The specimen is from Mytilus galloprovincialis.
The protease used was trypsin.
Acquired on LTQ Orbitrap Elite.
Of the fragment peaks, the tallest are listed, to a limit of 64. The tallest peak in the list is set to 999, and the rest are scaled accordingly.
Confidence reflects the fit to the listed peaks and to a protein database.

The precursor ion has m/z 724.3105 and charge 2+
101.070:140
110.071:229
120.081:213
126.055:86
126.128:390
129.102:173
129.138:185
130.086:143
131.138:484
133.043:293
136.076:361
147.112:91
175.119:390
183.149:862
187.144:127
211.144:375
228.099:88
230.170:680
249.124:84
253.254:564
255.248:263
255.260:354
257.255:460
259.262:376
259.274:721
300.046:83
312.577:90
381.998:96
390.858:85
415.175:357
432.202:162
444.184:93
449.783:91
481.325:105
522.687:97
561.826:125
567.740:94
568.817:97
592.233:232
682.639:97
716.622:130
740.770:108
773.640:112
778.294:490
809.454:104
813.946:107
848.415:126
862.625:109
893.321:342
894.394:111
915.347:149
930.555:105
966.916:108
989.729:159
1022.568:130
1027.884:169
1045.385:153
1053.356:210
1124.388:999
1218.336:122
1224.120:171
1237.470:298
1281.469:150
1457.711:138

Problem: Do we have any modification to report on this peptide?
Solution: Yes, as follows: carbamidomethylation on C5, deamidation on N6, carbamidomethylation on C9 and carbamidomethylation on C11.

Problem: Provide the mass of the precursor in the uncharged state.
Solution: Mass (neutral) 1446.606 Da, computed as (m/z − 1.00728) × 2.

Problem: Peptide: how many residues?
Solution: Number of residues: 12.

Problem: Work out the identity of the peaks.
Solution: 133.04 -> immonium C(cam), 175.12 -> y1, 183.15 -> a2, 211.14 -> b2, 415.18 -> y3-17, 432.20 -> y3, 592.23 -> y4, 778.29 -> y6, 893.32 -> y7, 1053.36 -> y8, 1124.39 -> y9, 1237.47 -> y10

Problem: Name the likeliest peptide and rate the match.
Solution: IPIAC(cam)N(deam)GEC(cam)PC(cam)R
Confidence: almost certain

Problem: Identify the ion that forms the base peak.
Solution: The signal at m/z 1124.388 corresponds to y9, namely the last 9 residues (ACNGECPCR), charge 1+.